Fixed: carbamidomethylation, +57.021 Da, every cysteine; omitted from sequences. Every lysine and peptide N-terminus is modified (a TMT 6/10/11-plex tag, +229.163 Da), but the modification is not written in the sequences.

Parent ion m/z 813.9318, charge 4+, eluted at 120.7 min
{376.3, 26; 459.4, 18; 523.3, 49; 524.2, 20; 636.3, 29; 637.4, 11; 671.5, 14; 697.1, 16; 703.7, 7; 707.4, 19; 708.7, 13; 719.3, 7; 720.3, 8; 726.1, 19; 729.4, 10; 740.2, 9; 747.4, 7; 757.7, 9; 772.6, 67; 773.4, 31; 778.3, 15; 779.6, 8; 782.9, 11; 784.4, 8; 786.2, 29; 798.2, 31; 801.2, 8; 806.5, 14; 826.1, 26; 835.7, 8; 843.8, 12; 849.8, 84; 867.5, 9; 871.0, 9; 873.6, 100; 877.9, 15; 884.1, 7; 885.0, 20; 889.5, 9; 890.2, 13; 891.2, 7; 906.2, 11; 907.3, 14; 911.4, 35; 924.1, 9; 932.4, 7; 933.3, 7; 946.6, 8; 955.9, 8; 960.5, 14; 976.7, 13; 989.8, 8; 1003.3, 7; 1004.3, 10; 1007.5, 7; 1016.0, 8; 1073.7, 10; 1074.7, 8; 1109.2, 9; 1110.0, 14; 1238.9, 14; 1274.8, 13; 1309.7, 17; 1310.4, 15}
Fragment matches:
376.3 y1
523.3 y2
636.3 y3
707.4 y4
907.3 y6
719.3 b5
806.5 b6
772.6 b11++
885.0 b13++
1016.0 b15++
1073.7 b16++ or y15-H2O++
1109.2 b17++ or y16-H2O++
524.2 y2 iso1
637.4 y3 iso1
Call: AFGITSPDAPKPQDFDAEEAALM[Oxidation]K
Confidence: confident, 99%
Alternatives: nothing close
Calculated monoisotopic mass: 3251.6993 Da
Precursor mass error: -0.4 ppm
Bonds covered: 10 of 23
From protein: Methionine synthase (PAPYR_5128, A0ABQ8UIL1)
Precursor neutral mass: 3251.698 Da

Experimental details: The sample material stems from Paratrimastix pyriformis. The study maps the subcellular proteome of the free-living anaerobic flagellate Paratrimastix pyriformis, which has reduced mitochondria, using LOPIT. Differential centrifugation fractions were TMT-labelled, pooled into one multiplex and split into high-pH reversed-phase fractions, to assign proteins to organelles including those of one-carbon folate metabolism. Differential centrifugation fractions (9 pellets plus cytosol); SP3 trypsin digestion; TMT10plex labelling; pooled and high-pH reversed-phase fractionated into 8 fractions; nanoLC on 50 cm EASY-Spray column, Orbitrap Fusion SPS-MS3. Sample details: material: cells; tmt channels: differential centrifugation subcellular fractions (LOPIT). Digestion of the proteins employed trypsin. Instrument: Orbitrap Fusion (fragmentation by CID). Fragment m/z values are accurate only to about 0.5.